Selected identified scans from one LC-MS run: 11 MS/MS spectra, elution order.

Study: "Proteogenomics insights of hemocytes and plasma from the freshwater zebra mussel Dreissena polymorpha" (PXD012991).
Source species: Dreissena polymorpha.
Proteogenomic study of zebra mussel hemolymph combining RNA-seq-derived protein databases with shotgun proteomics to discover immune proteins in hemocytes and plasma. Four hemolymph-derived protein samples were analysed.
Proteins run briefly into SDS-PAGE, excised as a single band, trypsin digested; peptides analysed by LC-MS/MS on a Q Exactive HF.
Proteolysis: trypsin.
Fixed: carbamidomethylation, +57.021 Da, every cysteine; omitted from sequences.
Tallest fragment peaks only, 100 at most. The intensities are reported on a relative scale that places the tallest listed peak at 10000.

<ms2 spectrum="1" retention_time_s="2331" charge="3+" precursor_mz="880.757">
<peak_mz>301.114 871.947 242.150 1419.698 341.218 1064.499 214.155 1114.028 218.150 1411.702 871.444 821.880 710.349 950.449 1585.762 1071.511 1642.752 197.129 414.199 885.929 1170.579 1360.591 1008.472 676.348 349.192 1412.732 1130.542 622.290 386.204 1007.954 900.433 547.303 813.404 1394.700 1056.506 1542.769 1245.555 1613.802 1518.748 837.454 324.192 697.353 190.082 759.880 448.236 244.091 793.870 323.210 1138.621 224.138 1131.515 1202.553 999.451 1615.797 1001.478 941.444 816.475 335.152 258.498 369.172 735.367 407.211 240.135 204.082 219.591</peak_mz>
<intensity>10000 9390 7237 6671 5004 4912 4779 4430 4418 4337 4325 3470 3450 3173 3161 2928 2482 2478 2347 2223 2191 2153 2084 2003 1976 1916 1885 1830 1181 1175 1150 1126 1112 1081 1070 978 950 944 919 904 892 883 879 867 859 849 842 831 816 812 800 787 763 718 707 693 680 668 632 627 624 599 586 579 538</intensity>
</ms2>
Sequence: GDQIVLDEKGPKDDETSHEVLCR, 99%
Species: Dreissena polymorpha
Fragment ions:
| m/z | ion |
|---|---|
| 335.152 | y2 |
| 448.236 | y3 |
| 547.303 | y4 |
| 676.348 | y5 |
| 813.404 | y6 |
| 407.211 | y6^2+ |
| 900.433 | y7 |
| 1001.478 | y8 |
| 1130.542 | y9 |
| 1245.555 | y10 |
| 1360.591 | y11 |
| 1642.752 | y14 |
| 821.880 | y14^2+ |
| 885.929 | y15^2+ |
| 950.449 | y16^2+ |
| 1007.954 | y17^2+ |
| 1064.499 | y18^2+ |
| 1114.028 | y19^2+ |
| 1170.579 | y20^2+ |
| 301.114 | b3 |
| 414.199 | b4 |
| 941.444 | y16-H2O^2+ |
| 999.451 | y17-NH3^2+ |
| 386.204 | a4 |
| 341.218 | int. QIV |

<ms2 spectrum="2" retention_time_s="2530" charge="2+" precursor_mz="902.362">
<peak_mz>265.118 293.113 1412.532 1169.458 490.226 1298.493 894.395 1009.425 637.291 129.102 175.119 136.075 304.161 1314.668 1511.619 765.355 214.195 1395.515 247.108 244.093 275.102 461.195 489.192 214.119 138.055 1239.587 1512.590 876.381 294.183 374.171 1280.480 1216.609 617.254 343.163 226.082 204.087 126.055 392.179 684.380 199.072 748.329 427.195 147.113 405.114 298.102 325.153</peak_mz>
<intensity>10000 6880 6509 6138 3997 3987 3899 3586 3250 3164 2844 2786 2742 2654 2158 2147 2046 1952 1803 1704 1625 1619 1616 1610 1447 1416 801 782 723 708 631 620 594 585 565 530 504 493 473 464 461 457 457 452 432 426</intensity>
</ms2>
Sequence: EYVNECDEQFGEER, 99%
Fragment ions:
| m/z | ion |
|---|---|
| 175.119 | y1 |
| 304.161 | y2 |
| 490.226 | y4 |
| 637.291 | y5 |
| 765.355 | y6 |
| 894.395 | y7 |
| 1009.425 | y8 |
| 1169.458 | y9 |
| 1298.493 | y10 |
| 1412.532 | y11 |
| 1511.619 | y12 |
| 293.113 | b2 |
| 392.179 | b3 |
| 748.329 | y6-NH3 |
| 876.381 | y7-H2O |
| 1280.480 | y10-H2O |
| 1395.515 | y11-NH3 |
| 275.102 | b2-H2O |
| 374.171 | b3-H2O |
| 489.192 | b4-NH3 |
| 617.254 | b5-H2O |
| 265.118 | a2 |
| 214.119 | int. VN |
| 226.082 | int. NE-H2O |
| 244.093 | int. NE |
| 325.153 | int. VNE-H2O |
| 343.163 | int. VNE |
| 136.075 | immonium Y |

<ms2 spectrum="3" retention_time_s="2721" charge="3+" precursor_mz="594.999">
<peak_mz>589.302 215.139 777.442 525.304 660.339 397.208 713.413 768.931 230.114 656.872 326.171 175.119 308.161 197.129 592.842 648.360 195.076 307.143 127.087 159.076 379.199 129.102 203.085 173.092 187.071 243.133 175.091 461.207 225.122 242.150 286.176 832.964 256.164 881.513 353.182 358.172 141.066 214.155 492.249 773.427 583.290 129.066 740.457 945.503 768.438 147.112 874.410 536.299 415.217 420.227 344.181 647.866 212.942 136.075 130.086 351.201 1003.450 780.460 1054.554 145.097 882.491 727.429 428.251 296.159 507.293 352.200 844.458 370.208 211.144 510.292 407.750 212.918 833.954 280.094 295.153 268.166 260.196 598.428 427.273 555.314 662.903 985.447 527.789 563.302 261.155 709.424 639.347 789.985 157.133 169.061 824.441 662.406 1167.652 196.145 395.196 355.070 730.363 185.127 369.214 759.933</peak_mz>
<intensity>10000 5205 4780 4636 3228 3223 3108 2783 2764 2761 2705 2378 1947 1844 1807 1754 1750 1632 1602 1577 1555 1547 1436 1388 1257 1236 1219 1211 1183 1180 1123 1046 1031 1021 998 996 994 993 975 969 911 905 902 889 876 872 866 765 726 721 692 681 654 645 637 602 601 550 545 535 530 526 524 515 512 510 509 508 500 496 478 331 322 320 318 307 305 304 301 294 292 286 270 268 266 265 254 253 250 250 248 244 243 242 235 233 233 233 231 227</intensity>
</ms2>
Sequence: TQQIQLQEQEIIRR, 99%
Species: Dreissena polymorpha
Fragment ions:
| m/z | ion |
|---|---|
| 175.119 | y1 |
| 407.750 | y6^2+ |
| 536.299 | y8^2+ |
| 592.842 | y9^2+ |
| 656.872 | y10^2+ |
| 713.413 | y11^2+ |
| 777.442 | y12^2+ |
| 230.114 | b2 |
| 358.172 | b3 |
| 527.789 | y8-NH3^2+ |
| 1167.652 | y9-NH3 |
| 647.866 | y10-H2O^2+ |
| 648.360 | y10-NH3^2+ |
| 768.438 | y12-H2O^2+ |
| 768.931 | y12-NH3^2+ |
| 832.964 | y13-NH3^2+ |
| 370.208 | int. QQI |
Looks chimeric with: EITALAPPTM(ox)K, charge 2, m/z 594.32; its peaks: y1 147.112, b2 243.133, b3 344.181, y3 395.196, b4 415.217, y4 492.249, y5 589.302, y6 660.339, y7 773.427, y8 844.458, y9 945.503

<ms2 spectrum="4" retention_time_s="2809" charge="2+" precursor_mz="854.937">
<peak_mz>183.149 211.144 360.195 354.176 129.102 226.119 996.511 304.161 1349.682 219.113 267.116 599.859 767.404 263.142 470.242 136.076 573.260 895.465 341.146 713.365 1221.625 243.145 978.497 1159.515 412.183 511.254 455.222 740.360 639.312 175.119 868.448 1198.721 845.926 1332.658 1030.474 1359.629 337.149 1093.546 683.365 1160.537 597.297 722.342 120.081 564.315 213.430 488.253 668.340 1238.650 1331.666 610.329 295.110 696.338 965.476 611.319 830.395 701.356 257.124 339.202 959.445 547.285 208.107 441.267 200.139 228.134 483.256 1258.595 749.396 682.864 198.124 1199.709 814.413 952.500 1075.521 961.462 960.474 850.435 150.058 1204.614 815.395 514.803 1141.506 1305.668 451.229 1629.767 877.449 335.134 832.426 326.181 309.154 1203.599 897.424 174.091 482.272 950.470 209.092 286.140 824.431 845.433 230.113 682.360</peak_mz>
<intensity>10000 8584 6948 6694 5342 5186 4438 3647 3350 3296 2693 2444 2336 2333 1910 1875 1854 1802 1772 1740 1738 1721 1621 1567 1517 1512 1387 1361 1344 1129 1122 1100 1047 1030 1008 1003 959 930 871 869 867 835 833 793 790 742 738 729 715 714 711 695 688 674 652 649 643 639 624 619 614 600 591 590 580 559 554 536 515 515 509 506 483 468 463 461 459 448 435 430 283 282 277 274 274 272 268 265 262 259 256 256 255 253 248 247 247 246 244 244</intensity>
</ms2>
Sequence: GAKPQDAVQTPQQPIM, 99%
Species: Dreissena polymorpha
Fragment ions:
| m/z | ion |
|---|---|
| 150.058 | y1 |
| 263.142 | y2 |
| 360.195 | y3 |
| 488.253 | y4 |
| 713.365 | y6 |
| 814.413 | y7 |
| 482.272 | b5 |
| 597.297 | b6 |
| 668.340 | b7 |
| 767.404 | b8 |
| 895.465 | b9 |
| 996.511 | b10 |
| 547.285 | b11^2+ |
| 1221.625 | b12 |
| 611.319 | b12^2+ |
| 1349.682 | b13 |
| 470.242 | y4-H2O |
| 696.338 | y6-NH3 |
| 749.396 | b8-H2O |
| 877.449 | b9-H2O |
| 978.497 | b10-H2O |
| 1331.666 | b13-H2O |
| 1332.658 | b13-NH3 |
| 845.926 | p-H2O^2+ |
| 286.140 | int. DAV |
| 339.202 | int. QPI |
| 341.146 | int. PQD |
| 354.176 | int. PQQ |
| 412.183 | int. PQDA |
| 451.229 | int. PQQP |
| 455.222 | int. QTPQ |
| 511.254 | int. PQDAV |
| 564.315 | int. PQQPI |
| 639.312 | int. PQDAVQ |

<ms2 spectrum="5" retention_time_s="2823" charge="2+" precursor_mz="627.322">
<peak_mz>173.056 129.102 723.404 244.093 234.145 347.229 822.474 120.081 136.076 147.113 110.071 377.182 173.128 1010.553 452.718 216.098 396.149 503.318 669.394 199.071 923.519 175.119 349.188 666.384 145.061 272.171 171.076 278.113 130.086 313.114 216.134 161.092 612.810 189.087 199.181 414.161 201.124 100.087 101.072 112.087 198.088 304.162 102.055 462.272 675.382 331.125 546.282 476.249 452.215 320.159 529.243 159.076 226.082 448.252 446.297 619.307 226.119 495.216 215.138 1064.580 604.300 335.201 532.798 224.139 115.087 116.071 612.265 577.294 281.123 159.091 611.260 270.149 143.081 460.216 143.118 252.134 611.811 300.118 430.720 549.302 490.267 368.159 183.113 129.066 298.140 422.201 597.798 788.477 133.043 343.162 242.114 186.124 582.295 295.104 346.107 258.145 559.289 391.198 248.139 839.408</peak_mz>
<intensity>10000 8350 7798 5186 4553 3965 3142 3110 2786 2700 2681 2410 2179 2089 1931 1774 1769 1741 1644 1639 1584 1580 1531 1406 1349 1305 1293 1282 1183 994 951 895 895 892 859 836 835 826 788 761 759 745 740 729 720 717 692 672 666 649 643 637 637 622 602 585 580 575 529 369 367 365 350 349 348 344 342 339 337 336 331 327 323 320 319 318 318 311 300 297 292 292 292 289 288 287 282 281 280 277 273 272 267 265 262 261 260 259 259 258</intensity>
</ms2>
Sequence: DGASTVGYGVISK, 99%
Species: Dreissena polymorpha
Fragment ions:
| m/z | ion |
|---|---|
| 147.113 | y1 |
| 234.145 | y2 |
| 347.229 | y3 |
| 446.297 | y4 |
| 503.318 | y5 |
| 666.384 | y6 |
| 723.404 | y7 |
| 822.474 | y8 |
| 923.519 | y9 |
| 1010.553 | y10 |
| 173.056 | b2 |
| 244.093 | b3 |
| 331.125 | b4 |
| 129.102 | y1-H2O |
| 130.086 | y1-NH3 |
| 216.134 | y2-H2O |
| 226.082 | b3-H2O |
| 313.114 | b4-H2O |
| 414.161 | b5-H2O |
| 145.061 | a2 |
| 216.098 | a3 |
| 101.072 | int. GA-CO |
| 129.066 | int. GA |
| 159.076 | int. AS |
| 161.092 | int. ST-CO |
| 171.076 | int. ST-H2O |
| 173.128 | int. TV-CO |
| 183.113 | int. TV-H2O |
| 189.087 | int. ST |
| 201.124 | int. TV |
| 258.145 | int. TVG |
| 278.113 | int. GYG |
| 320.159 | int. VGY |
| 377.182 | int. VGYG |
| 136.076 | immonium Y |

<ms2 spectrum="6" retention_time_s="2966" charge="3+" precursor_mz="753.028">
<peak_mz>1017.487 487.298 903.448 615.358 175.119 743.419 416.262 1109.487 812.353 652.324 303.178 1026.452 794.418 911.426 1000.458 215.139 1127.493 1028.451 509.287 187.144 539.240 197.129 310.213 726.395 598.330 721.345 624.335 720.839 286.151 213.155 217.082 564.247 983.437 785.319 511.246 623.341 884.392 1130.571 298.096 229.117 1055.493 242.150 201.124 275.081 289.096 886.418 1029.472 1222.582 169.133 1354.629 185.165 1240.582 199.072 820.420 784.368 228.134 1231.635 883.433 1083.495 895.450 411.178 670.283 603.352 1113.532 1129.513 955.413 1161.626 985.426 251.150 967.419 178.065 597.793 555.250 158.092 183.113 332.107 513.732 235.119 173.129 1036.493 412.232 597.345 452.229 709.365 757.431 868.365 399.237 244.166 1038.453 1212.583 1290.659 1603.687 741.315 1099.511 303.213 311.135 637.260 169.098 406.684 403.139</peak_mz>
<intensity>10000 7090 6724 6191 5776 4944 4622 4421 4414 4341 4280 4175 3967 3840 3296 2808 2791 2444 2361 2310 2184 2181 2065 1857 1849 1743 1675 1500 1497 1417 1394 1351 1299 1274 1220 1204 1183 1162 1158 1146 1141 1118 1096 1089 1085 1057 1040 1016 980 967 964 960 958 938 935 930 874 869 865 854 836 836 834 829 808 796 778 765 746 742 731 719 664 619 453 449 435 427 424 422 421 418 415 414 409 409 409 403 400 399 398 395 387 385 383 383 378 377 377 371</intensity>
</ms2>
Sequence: AAVCHLCVDTLNCQQALQR, 99%
Species: Dreissena polymorpha
Fragment ions:
| m/z | ion |
|---|---|
| 175.119 | y1 |
| 303.178 | y2 |
| 416.262 | y3 |
| 487.298 | y4 |
| 615.358 | y5 |
| 743.419 | y6 |
| 903.448 | y7 |
| 452.229 | y7^2+ |
| 1017.487 | y8 |
| 1130.571 | y9 |
| 1231.635 | y10 |
| 242.150 | b3 |
| 539.240 | b5 |
| 652.324 | b6 |
| 812.353 | b7 |
| 406.684 | b7^2+ |
| 911.426 | b8 |
| 1026.452 | b9 |
| 513.732 | b9^2+ |
| 1127.493 | b10 |
| 564.247 | b10^2+ |
| 1240.582 | b11 |
| 1354.629 | b12 |
| 158.092 | y1-NH3 |
| 286.151 | y2-NH3 |
| 399.237 | y3-NH3 |
| 598.330 | y5-NH3 |
| 726.395 | y6-NH3 |
| 886.418 | y7-NH3 |
| 1000.458 | y8-NH3 |
| 1109.487 | b10-H2O |
| 555.250 | b10-H2O^2+ |
| 1222.582 | b11-H2O |
| 511.246 | a5 |
| 883.433 | a8 |
| 1099.511 | a10 |
| 1212.583 | a11 |
| 187.144 | int. TL-CO |
| 197.129 | int. TL-H2O |
| 199.072 | int. DT-H2O |
| 215.139 | int. TL |
| 217.082 | int. DT |
| 228.134 | int. LN |
| 251.150 | int. HL |
| 275.081 | int. NC |
| 289.096 | int. CQ |
| 298.096 | int. CH |
| 403.139 | int. NCQ |
| 411.178 | int. CHL |

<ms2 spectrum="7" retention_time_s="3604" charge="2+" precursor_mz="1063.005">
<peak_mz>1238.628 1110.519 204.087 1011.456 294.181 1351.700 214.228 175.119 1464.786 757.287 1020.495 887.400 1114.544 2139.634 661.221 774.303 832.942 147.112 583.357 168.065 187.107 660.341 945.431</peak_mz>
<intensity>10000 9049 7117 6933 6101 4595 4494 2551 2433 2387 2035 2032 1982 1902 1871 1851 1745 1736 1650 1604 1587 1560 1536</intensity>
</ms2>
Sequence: GQCDAELIKVCNENSLFK, 90%
Species: Dreissena polymorpha
Fragment ions:
| m/z | ion |
|---|---|
| 147.112 | y1 |
| 294.181 | y2 |
| 1011.456 | y8 |
| 1110.519 | y9 |
| 1238.628 | y10 |
| 1351.700 | y11 |
| 1464.786 | y12 |
| 832.942 | y14^2+ |
| 661.221 | b6 |
| 774.303 | b7 |
| 887.400 | b8 |
| 1114.544 | b10 |
| 757.287 | b7-NH3 |

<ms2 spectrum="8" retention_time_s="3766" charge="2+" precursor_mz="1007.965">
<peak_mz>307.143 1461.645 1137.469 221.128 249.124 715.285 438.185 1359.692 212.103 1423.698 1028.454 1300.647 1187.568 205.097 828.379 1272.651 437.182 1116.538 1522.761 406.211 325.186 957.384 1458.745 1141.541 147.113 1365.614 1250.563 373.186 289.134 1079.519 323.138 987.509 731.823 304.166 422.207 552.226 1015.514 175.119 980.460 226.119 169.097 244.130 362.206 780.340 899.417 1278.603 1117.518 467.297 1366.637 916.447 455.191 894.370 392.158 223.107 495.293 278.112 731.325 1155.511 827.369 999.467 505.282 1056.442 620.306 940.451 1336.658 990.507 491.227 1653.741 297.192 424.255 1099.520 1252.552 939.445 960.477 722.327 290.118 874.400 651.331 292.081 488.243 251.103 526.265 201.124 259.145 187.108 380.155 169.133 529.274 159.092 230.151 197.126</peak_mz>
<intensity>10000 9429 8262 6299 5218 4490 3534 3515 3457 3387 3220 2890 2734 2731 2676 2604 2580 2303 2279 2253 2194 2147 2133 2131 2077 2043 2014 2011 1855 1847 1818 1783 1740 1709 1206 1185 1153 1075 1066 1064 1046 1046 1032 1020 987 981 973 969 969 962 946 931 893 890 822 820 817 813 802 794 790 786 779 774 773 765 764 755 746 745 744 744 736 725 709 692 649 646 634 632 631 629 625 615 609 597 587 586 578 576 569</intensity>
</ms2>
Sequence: TFLSNSSHLEAIYNMCK, 90%
Species: Dreissena polymorpha
Fragment ions:
| m/z | ion |
|---|---|
| 147.113 | y1 |
| 307.143 | y2 |
| 438.185 | y3 |
| 552.226 | y4 |
| 715.285 | y5 |
| 828.379 | y6 |
| 899.417 | y7 |
| 1028.454 | y8 |
| 1141.541 | y9 |
| 1278.603 | y10 |
| 1365.614 | y11 |
| 1653.741 | y14 |
| 827.369 | y14^2+ |
| 249.124 | b2 |
| 362.206 | b3 |
| 874.400 | b8 |
| 987.509 | b9 |
| 1116.538 | b10 |
| 1187.568 | b11 |
| 1300.647 | b12 |
| 289.134 | y2-H2O |
| 290.118 | y2-NH3 |
| 1099.520 | b10-NH3 |
| 221.128 | a2 |
| 1272.651 | a12 |
| 999.467 | p-NH3^2+ |

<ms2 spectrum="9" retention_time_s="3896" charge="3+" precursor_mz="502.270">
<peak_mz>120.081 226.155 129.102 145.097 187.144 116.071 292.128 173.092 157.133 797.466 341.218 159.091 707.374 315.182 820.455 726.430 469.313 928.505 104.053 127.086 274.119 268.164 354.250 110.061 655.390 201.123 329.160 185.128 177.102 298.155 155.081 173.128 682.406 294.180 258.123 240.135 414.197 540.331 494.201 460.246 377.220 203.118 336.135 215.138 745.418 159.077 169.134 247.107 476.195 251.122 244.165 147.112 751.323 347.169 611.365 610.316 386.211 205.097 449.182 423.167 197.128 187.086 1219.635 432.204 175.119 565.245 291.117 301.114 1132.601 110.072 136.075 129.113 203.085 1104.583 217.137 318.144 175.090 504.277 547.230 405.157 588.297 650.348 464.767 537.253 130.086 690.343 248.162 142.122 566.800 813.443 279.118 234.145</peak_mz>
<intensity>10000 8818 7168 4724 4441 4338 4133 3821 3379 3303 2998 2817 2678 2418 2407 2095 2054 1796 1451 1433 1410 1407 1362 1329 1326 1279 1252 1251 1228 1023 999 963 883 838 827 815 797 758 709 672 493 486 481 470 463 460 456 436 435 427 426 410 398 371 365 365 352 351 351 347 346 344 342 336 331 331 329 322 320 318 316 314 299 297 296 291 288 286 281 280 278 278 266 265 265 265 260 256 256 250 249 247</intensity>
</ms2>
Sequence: ATISGFMAAWKPKP, 99%
Species: Dreissena polymorpha
Fragment ions:
| m/z | ion |
|---|---|
| 116.071 | y1 |
| 244.165 | y2 |
| 341.218 | y3 |
| 469.313 | y4 |
| 655.390 | y5 |
| 726.430 | y6 |
| 797.466 | y7 |
| 928.505 | y8 |
| 1132.601 | y10 |
| 566.800 | y10^2+ |
| 1219.635 | y11 |
| 610.316 | y11^2+ |
| 173.092 | b2 |
| 226.155 | y2-H2O |
| 155.081 | b2-H2O |
| 268.164 | b3-H2O |
| 145.097 | a2 |
| 274.119 | int. MAA |
| 292.128 | int. SGF |
| 329.160 | int. AAW |
| 336.135 | int. GFM |
| 354.250 | int. KPK |
| 423.167 | int. SGFM |
| 540.331 | int. WKPK |
| 104.053 | immonium M |
| 120.081 | immonium F |
| 159.091 | immonium W |

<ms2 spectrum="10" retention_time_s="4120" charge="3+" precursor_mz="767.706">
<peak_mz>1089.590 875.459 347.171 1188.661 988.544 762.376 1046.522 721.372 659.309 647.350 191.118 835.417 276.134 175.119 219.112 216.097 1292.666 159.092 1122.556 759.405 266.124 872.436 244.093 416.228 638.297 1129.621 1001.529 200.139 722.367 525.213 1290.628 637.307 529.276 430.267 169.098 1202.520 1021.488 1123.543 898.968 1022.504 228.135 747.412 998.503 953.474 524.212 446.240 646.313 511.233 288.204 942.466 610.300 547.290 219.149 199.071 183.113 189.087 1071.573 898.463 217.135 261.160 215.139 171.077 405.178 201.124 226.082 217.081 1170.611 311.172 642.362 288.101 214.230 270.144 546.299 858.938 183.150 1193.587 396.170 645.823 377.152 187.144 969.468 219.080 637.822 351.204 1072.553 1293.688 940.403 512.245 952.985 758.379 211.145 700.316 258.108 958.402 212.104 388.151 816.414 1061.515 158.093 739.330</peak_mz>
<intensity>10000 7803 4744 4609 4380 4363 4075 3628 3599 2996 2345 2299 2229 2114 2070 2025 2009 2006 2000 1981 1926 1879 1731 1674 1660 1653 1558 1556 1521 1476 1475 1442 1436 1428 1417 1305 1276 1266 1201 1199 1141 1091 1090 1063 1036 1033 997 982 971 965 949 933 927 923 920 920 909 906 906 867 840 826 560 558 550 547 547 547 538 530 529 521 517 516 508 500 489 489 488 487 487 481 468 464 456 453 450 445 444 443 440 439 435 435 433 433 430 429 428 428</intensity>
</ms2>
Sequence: GTM(ox)AEFQEVYKEITNNPSVK, 90%
Species: Dreissena polymorpha
Fragment ions:
| m/z | ion |
|---|---|
| 430.267 | y4 |
| 759.405 | y7 |
| 1001.529 | y9 |
| 1129.621 | y10 |
| 1292.666 | y11 |
| 898.463 | y15^2+ |
| 998.503 | y17^2+ |
| 1122.556 | y19^2+ |
| 377.152 | b4 |
| 816.414 | y14-NH3^2+ |
| 288.101 | b3-H2O |
| 898.968 | y15^2+ 13C |

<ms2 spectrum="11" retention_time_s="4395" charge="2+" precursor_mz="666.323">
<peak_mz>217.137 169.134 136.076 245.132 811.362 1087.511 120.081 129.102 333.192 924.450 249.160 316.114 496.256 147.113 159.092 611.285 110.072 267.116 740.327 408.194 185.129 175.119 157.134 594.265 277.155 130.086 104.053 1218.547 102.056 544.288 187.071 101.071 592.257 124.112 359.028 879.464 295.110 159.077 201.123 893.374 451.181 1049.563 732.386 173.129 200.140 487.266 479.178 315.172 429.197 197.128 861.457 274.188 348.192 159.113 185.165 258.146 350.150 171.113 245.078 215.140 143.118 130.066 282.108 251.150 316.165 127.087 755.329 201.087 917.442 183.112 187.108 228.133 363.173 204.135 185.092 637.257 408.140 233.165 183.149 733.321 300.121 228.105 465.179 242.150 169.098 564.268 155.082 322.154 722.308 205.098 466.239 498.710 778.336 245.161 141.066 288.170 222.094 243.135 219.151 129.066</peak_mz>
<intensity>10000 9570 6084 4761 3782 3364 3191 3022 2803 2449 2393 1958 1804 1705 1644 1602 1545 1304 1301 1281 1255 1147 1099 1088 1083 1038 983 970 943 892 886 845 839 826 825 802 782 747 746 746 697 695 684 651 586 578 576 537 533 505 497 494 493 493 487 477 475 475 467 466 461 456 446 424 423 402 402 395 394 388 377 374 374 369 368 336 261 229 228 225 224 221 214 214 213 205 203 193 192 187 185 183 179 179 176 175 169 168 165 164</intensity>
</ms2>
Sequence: IMYLAEDYWK, 99%
Species: Dreissena polymorpha
Fragment ions:
| m/z | ion |
|---|---|
| 147.113 | y1 |
| 333.192 | y2 |
| 496.256 | y3 |
| 611.285 | y4 |
| 740.327 | y5 |
| 811.362 | y6 |
| 924.450 | y7 |
| 1087.511 | y8 |
| 1218.547 | y9 |
| 245.132 | b2 |
| 408.194 | b3 |
| 129.102 | y1-H2O |
| 130.086 | y1-NH3 |
| 316.165 | y2-NH3 |
| 722.308 | y5-H2O |
| 217.137 | a2 |
| 157.134 | int. LA-CO |
| 185.129 | int. LA |
| 201.087 | int. AE |
| 245.078 | int. ED |
| 249.160 | int. YL-CO |
| 267.116 | int. MY-CO |
| 277.155 | int. YL |
| 295.110 | int. MY |
| 316.114 | int. AED |
| 322.154 | int. YW-CO |
| 348.192 | int. YLA |
| 350.150 | int. YW |
| 408.140 | int. EDY |
| 429.197 | int. LAED |
| 465.179 | int. DYW |
| 479.178 | int. AEDY |
| 102.056 | immonium E |
| 104.053 | immonium M |
| 136.076 | immonium Y |
| 159.092 | immonium W |